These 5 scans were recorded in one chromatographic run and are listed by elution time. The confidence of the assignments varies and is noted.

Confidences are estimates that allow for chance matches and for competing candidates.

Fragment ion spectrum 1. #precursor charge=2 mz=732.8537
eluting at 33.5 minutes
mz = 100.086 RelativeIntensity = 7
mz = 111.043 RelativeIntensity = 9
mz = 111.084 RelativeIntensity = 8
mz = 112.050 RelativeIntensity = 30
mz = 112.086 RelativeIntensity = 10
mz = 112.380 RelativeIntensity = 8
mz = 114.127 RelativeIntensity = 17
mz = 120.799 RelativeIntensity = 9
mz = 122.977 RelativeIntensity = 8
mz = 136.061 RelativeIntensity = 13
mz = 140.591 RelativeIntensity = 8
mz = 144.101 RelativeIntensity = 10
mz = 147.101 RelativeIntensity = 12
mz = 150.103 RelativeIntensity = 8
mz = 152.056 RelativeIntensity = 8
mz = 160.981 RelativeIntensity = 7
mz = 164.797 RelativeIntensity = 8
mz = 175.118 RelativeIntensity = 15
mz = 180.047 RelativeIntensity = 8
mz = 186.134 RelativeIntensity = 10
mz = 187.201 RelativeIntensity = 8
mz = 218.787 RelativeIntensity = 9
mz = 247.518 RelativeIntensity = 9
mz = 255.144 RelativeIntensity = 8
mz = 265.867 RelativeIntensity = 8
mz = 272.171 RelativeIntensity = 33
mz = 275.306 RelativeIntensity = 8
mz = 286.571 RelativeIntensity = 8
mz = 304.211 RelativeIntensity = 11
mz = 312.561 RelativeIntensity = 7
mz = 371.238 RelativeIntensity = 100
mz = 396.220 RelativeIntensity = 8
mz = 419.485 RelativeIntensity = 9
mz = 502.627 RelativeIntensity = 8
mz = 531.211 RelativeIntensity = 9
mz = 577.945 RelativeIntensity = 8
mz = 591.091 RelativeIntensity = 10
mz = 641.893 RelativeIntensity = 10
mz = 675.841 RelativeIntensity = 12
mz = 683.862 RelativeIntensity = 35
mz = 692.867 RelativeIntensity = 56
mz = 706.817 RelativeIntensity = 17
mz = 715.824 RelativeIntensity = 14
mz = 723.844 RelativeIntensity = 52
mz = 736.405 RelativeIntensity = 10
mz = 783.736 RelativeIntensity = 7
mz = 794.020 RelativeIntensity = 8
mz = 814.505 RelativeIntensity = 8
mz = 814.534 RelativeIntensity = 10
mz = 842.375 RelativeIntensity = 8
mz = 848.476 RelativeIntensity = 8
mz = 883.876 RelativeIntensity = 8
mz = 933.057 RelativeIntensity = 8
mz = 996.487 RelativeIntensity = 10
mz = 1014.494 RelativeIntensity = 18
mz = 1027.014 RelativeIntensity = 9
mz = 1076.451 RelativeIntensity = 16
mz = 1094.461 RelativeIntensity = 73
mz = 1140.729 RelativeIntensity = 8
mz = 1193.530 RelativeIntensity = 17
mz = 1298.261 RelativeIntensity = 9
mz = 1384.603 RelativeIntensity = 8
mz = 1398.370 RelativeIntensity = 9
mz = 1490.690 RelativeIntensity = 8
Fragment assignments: 175.118 y1+; 272.171 y2+; 371.238 y3+; 1094.461 b8+; 1193.530 b9+; 255.144 y2-NH3+; 1076.451 b8-H2O+; 723.844 parent-H2O++; 112.086 imm. R-NH3
Likeliest peptide: [TMTpro]-SC[Carbamidomethyl]GPSEDGVPR (70%); or [TMTpro]-SC[Carbamidomethyl]GPSEGDVPR (5%)
Observed mass: 1463.693 Da

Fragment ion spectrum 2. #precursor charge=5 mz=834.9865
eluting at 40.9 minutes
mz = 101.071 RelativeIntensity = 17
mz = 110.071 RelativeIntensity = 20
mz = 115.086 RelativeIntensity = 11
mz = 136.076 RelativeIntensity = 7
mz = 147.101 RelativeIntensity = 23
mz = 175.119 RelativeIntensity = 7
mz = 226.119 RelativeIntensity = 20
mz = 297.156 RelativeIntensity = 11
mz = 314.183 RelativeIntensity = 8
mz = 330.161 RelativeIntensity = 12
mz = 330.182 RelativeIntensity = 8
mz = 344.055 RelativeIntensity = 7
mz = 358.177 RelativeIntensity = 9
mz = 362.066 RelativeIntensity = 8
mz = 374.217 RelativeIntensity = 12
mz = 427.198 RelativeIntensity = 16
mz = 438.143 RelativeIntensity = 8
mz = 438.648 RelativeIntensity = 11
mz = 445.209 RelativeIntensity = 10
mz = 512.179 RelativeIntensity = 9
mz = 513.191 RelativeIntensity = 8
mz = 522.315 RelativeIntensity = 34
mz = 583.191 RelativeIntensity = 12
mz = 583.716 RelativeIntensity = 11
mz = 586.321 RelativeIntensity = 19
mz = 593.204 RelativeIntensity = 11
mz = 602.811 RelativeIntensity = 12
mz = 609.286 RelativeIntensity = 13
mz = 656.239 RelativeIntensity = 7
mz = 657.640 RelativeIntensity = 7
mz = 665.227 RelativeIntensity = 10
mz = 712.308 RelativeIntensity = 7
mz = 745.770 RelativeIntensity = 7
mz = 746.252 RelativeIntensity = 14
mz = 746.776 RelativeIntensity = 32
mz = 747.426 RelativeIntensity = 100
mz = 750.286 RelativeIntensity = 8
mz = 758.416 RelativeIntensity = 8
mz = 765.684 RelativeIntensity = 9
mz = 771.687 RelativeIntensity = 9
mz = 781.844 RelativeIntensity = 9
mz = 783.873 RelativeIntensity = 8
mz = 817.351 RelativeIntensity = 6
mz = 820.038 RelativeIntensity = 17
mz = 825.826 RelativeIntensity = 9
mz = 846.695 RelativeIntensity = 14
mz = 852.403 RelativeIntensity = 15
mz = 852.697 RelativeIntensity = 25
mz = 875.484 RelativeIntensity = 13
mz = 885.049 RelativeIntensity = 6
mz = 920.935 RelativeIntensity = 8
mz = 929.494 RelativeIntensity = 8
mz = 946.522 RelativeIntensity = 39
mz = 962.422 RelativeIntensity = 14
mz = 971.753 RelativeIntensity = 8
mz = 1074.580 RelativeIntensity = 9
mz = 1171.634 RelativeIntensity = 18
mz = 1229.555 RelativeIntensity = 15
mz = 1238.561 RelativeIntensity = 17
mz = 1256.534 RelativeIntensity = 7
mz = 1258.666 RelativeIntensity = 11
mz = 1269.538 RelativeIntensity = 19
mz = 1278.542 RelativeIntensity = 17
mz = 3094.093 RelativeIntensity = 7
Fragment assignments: 175.119 y1+; 522.315 y4+; 747.426 y6+; 374.217 y6++; 875.484 y7+; 946.522 y8+; 1074.580 y9+; 1171.634 y10+; 586.321 y10++; 1258.666 y11+; 602.811 b8++; 783.873 b12++; 852.403 b13++; 920.935 b14++; 771.687 b18+++; 1278.542 b19++; 852.697 b19+++; 885.049 b20+++; 971.753 b22+++; 929.494 y8-NH3+; 1269.538 b19-H2O++; 226.119 internal-PQ; 297.156 internal-PQA; 358.177 internal-PPY; 438.143 internal-Y[Phospho]PP; 445.209 internal-PPYS; 101.071 imm. Q; 110.071 imm. H; 136.076 imm. Y
Likeliest peptide: [TMTpro]-SSEPVREDSSGMHHENQTY[Phospho]PPYSPQAQPQPIHR (55%); or [TMTpro]-SSEPVREDSSGMHHENQTYPPY[Phospho]SPQAQPQPIHR (30%)
Observed mass: 4169.896 Da

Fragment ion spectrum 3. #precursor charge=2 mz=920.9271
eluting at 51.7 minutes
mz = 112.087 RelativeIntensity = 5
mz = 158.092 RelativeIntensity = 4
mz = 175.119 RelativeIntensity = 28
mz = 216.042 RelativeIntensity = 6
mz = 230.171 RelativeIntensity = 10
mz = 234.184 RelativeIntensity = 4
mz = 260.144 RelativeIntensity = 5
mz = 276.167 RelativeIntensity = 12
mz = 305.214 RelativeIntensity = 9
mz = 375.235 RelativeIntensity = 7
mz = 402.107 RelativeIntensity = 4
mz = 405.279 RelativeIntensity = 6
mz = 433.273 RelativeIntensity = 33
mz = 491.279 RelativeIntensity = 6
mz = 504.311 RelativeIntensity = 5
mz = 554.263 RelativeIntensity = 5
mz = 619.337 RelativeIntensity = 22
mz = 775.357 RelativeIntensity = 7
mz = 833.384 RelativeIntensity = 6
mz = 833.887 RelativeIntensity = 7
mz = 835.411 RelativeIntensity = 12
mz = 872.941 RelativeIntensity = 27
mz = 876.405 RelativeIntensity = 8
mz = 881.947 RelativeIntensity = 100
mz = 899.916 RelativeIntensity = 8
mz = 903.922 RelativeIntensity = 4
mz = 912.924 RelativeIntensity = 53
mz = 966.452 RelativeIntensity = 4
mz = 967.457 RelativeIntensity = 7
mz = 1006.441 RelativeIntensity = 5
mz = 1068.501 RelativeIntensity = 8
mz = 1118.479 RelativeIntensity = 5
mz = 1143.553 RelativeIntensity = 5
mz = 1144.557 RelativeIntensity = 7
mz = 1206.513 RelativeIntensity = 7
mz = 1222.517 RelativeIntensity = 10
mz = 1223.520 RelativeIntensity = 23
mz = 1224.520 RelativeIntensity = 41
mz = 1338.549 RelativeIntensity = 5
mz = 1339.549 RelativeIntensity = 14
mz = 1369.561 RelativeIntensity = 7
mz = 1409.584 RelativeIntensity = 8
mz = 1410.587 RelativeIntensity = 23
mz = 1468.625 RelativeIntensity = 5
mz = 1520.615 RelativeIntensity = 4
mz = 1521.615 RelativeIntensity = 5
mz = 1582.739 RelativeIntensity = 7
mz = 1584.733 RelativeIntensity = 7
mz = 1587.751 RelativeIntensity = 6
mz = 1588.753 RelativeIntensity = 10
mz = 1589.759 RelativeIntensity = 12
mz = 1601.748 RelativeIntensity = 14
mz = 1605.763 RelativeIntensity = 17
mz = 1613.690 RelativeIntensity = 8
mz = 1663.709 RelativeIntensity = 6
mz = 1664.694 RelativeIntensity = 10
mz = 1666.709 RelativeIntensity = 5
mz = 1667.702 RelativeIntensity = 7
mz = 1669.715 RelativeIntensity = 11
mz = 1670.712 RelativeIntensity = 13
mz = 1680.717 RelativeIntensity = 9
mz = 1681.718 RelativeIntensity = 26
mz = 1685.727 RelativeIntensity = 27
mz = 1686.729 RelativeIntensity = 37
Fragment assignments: 175.119 y1+; 276.167 y2+; 375.235 y3+; 1006.441 y8+; 1222.517 y10+; 433.273 b1+; 504.311 b2+; 619.337 b3+; 835.411 b5+; 966.452 b6+; 158.092 y1-NH3+; 405.279 a1+; 112.087 imm. R-NH3; 216.042 imm. Y(ph); 305.214 intact tag
Likeliest peptide: [TMTpro]-QADSEMTGY[Phospho]VVTR (98%)
Precursor mass error: -0.1 ppm | Observed mass: 1839.840 Da

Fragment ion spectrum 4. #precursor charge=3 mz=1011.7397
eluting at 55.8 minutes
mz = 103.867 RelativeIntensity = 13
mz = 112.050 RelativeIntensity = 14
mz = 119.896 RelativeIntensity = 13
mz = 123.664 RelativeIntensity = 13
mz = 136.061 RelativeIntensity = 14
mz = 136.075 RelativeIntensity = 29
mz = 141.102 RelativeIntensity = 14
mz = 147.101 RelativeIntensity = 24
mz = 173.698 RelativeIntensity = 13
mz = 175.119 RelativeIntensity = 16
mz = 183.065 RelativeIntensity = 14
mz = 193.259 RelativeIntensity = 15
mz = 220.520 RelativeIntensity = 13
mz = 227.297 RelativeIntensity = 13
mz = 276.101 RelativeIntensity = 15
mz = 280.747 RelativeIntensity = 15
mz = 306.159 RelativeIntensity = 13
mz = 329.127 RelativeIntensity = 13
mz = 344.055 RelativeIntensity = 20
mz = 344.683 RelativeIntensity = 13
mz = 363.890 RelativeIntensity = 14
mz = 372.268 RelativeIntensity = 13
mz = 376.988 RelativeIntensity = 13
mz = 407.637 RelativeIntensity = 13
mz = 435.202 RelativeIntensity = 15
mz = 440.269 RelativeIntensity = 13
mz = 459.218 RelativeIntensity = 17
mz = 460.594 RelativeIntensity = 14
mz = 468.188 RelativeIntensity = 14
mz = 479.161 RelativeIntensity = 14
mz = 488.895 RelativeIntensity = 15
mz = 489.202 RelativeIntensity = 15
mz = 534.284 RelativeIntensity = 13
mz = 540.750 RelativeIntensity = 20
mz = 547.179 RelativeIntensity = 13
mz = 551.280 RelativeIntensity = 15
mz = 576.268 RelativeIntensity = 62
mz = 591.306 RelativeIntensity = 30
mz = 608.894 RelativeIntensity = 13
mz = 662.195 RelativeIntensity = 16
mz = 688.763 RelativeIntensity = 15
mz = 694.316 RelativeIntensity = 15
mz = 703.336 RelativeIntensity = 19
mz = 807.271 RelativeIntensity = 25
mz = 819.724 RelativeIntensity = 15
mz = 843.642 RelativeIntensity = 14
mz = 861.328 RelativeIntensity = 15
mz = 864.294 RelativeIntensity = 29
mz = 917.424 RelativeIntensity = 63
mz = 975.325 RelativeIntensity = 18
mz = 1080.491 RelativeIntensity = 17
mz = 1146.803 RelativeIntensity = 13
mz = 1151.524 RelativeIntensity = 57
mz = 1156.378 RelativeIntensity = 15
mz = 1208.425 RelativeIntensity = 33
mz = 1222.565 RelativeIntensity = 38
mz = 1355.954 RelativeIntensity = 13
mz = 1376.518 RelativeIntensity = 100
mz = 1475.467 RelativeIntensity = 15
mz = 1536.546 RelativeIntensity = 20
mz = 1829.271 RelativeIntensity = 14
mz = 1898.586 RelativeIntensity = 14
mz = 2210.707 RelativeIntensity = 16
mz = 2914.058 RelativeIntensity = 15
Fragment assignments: 175.119 y1+; 306.159 y2+; 435.202 y3+; 807.271 y5+; 864.294 y6+; 1208.425 y9+; 1376.518 y11+; 688.763 y11++; 1536.546 y12+; 534.284 b3+; 591.306 b4+; 917.424 b8+; 1080.491 b9+; 1151.524 b10+; 1222.565 b11+; 975.325 y7-NH3+; 276.101 internal-AM[Oxidation]G; 329.127 internal-AC[Carbamidomethyl]P; 136.075 imm. Y
Likeliest peptide: [TMTpro]-DGGGPGGDYAAM[Oxidation]GAC[Carbamidomethyl]PASEQGY[Phospho]EEMR (99%)
Precursor mass error: +0.8 ppm | Observed mass: 3032.197 Da

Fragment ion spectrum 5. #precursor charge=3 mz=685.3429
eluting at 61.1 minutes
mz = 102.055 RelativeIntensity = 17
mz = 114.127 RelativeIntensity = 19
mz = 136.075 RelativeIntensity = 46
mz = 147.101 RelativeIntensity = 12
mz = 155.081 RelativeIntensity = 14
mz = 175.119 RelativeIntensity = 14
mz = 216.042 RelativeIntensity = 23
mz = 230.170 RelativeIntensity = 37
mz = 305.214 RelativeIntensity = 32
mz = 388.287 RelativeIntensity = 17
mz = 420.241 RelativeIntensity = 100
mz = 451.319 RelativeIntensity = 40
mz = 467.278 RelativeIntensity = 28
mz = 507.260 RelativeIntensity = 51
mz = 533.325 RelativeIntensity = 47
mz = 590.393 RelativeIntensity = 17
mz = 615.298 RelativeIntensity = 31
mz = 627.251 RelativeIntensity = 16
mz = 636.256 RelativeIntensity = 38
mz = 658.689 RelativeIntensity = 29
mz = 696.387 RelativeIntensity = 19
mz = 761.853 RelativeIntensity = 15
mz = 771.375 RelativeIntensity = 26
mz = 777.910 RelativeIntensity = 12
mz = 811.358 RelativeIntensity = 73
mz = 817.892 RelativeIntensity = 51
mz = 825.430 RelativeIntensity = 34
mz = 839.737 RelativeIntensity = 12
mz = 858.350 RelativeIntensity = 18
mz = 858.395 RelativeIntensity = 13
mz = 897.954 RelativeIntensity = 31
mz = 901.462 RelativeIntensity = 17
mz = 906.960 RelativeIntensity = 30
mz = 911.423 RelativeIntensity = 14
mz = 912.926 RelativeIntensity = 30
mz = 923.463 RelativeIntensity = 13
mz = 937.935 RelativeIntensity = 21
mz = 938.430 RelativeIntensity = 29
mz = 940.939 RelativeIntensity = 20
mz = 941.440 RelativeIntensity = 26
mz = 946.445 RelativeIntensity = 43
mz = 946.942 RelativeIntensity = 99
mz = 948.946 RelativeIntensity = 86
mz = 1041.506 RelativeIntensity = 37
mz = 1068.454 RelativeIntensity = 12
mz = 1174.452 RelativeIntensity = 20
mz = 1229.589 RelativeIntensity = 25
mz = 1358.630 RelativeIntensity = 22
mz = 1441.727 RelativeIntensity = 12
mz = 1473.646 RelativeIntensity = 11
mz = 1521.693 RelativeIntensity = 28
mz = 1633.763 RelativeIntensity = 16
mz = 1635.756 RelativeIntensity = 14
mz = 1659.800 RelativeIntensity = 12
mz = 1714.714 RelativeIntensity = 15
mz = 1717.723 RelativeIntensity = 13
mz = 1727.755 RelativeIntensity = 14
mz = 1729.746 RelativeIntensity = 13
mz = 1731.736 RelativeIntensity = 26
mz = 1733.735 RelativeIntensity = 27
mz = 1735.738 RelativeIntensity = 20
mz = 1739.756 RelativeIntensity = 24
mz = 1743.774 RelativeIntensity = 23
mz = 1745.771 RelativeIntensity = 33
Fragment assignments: 451.319 y1+; 507.260 y4++; 1229.589 y6+; 615.298 y6++; 1358.630 y7+; 1521.693 y8+; 817.892 y9++; 420.241 b1+; 533.325 b2+; 696.387 b3+; 825.430 b4+; 1041.506 b6+; 590.393 y2-NH3+; 102.055 imm. E; 136.075 imm. Y; 216.042 imm. Y(ph); 305.214 intact tag
Likeliest peptide: [TMTpro]-DIYETDYY[Phospho]RK[TMTpro] (65%); or [TMTpro]-DIYETDY[Phospho]YRK[TMTpro] (35%)
Observed mass: 2053.007 Da

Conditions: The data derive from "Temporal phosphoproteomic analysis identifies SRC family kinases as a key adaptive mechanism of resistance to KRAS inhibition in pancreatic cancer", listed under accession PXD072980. In terms of species, the sample is from Homo sapiens. Experimental condition: strain: SU.86.86; material: pancreatic cancer cells. Proteins were digested with trypsin. The instrument in this experiment was Orbitrap Exploris 480; ions were fragmented by HCD.